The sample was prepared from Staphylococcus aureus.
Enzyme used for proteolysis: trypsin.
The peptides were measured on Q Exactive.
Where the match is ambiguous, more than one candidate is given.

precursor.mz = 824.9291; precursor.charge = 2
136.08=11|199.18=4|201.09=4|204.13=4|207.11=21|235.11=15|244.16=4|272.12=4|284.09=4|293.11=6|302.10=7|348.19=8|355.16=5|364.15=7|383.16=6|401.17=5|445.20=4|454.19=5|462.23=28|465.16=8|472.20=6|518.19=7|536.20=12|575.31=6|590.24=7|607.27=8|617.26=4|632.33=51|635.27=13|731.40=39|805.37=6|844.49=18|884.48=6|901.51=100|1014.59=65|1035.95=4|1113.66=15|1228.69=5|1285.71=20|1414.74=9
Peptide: AYEGDVIGLVGINGSGK
Reliability: 99%
Modified residues: none; Molecular formula: C72H117N19O25; Monoisotopic mass: 1647.8468 Da; Precursor error: -1.9 ppm; Intensity explained: 92%; Backbone bonds with an ion: 13 of 16; Neutral mass: 1647.844 Da; Order not fixed by the main ion series: A1-Y2, G14-S15, G16-K17
Fragment matches: 901.51: y10; 1014.59: y11; 632.33: y7; 731.40: y8; 462.23: y5; 207.11: a2; 1285.71: y14; 844.49: y9; 235.11: b2; 1113.66: y12; 635.27: b6; 536.20: b5; 136.08: imm. Y; 1414.74: y15; 465.16: internal YEGD; 348.19: y4; 607.27: a6; 518.19: b5-H2O; 302.10: internal EGD; 364.15: b3; 575.31: y6; 884.48: y10-NH3; 805.37: b8; 293.11: internal YE; 401.17: internal EGDV; 1228.69: y13; 272.12: internal GDV; 617.26: b6-H2O; 284.09: internal EGD-H2O; 204.13: y2; 445.20: y5-NH3